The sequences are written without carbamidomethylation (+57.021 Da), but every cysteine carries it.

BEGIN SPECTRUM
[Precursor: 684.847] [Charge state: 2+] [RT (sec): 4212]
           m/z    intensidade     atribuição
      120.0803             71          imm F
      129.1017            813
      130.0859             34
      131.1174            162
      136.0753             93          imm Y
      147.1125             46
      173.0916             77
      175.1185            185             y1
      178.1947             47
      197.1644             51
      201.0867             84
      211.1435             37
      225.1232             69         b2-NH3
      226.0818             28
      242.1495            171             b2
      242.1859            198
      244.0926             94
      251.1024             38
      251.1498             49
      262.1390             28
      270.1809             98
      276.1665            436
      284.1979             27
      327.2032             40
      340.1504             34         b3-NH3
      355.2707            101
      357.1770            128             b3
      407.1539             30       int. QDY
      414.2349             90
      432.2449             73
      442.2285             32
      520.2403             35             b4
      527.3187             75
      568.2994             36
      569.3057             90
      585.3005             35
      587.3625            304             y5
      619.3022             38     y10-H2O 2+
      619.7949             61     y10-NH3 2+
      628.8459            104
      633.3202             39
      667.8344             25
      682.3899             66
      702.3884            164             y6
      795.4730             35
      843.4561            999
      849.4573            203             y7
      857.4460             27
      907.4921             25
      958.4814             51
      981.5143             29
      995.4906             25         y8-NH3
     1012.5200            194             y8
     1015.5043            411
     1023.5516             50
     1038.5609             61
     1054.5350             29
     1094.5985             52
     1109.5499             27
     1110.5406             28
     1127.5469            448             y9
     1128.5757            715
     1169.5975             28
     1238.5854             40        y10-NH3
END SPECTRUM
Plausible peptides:
1) LQDYFDGNLKR: 99%
PTMs: none
Share of listed intensity explained: 29%
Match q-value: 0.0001
From protein: Protein disulfide-isomerase A3 (PDIA3, P30101)
Position in protein: 353-363
Observed mass: 1367.679 Da
Termini: one end was not made by the enzyme
Stretches of unproven order: L1-Q2, G7-K10

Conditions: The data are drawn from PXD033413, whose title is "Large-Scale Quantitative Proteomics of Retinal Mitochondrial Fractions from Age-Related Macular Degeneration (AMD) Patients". The sample comes from Homo sapiens. The sample: material: retinal pigment epithelium, organelle-enriched fraction; clinical group: early AMD (Minnesota Grading System stage 2). The protease used was trypsin. Measurements were performed with Orbitrap Fusion Lumos as the instrument.